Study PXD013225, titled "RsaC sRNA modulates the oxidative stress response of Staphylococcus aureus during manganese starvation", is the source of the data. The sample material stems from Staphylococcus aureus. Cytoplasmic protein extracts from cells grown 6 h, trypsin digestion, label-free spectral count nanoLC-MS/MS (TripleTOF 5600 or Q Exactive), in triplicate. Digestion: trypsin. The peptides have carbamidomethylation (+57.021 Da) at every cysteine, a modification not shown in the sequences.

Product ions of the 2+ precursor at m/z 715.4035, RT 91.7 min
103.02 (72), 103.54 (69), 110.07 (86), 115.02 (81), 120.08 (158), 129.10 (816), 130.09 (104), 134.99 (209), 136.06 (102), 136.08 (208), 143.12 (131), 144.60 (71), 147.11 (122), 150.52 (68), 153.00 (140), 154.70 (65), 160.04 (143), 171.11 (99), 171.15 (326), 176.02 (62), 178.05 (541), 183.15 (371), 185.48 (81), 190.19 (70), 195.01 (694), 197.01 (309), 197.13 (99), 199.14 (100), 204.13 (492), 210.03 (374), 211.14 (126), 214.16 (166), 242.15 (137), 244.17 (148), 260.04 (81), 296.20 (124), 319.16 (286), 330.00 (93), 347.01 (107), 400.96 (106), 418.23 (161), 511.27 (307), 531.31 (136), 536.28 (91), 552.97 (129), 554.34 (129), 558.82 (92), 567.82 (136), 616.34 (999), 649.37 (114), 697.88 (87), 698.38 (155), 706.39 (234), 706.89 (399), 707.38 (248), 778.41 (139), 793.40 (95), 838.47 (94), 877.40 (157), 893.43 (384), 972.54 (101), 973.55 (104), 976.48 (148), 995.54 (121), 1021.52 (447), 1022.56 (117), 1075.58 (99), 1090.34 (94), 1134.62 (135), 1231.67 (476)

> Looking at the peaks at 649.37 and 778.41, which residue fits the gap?
The interval measures 129.04 and matches glutamate (E), residue mass 129.04.

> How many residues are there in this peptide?
Number of residues: 12.

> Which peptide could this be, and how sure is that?
1. VVPIKDELYTPR	0.99

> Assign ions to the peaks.
- Imm-Y, 136.08
- a(2), 171.15
- b(2), 199.14
- b(3), 296.20
- y(8)++, 511.27
- y(4), 536.28
- y(9)++, 567.82
- y(10)++, 616.34
- y(5), 649.37
- prec-H2O++, 706.39
- prec-NH3++, 706.89
- y(6), 778.41
- y(7), 893.43
- y(8), 1021.52
- y(9), 1134.62
- y(10), 1231.67

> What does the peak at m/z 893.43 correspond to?
The identity of the m/z 893.43 peak is y(7): the last 7 residues (DELYTPR), charge 1+.

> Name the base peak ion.
Assignment for m/z 616.34: y(10)++, i.e. the last 10 residues (PIKDELYTPR), charge 2+.

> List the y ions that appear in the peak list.
y4, y5, y6, y7, y8, y9 and y10.

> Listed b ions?
b2 and b3.